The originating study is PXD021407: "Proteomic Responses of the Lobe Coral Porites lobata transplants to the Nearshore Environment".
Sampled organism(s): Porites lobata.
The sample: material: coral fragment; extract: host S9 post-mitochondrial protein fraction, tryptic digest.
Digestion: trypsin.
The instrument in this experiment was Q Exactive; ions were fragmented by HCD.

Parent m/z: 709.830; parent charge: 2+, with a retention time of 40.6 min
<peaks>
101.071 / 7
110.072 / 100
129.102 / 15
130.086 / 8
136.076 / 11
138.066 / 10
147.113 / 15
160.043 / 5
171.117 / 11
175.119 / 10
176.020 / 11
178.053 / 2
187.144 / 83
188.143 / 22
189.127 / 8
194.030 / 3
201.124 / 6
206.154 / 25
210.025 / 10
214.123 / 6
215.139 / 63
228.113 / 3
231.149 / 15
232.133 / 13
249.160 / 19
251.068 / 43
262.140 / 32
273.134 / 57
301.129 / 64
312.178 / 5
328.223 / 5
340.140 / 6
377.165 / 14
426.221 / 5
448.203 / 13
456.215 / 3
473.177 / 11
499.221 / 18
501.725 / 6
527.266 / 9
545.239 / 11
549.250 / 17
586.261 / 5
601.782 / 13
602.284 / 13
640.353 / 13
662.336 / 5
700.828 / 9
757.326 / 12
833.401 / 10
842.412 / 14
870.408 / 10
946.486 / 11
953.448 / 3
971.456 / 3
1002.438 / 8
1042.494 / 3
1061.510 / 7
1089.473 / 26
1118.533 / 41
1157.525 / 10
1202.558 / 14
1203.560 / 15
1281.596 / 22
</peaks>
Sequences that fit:
1. HYGDLGNITADDK | 99%
Elemental formula: C60H91N17O23
Theoretical neutral mass: 1417.6474 Da
Share of listed intensity explained: 63%
Protein: Superoxide dismutase copper/zinc binding domain-containing protein (PLOB_00032396, A0ABN8P1B3)
Position in protein: 126-138
Protein's organism: Porites lobata
Neutral mass: 1417.645 Da
Order not fixed by the main ion series: G6-N7
Labelled peaks: 110.07 [immonium H]; 129.10 [y1-18]; 130.09 [y1-17]; 136.08 [immonium Y]; 147.11 [y1]; 187.14 [int(IT-28)]; 215.14 [int(IT)]; 262.14 [y2]; 273.13 [a2]; 301.13 [b2]; 340.14 [b3-18]; 377.17 [y3]; 448.20 [y4]; 473.18 [b4]; 549.25 [y5]; 586.26 [b5]; 662.34 [y6]; 700.83 [precursor-18^2]; 757.33 [b7]; 833.40 [y8]; 842.41 [a8]; 870.41 [b8]; 946.49 [y9]; 953.45 [b9-18]; 971.46 [b9]; 1042.49 [b10]; 1061.51 [y10]; 1118.53 [y11]; 1157.53 [b11]; 1281.60 [y12]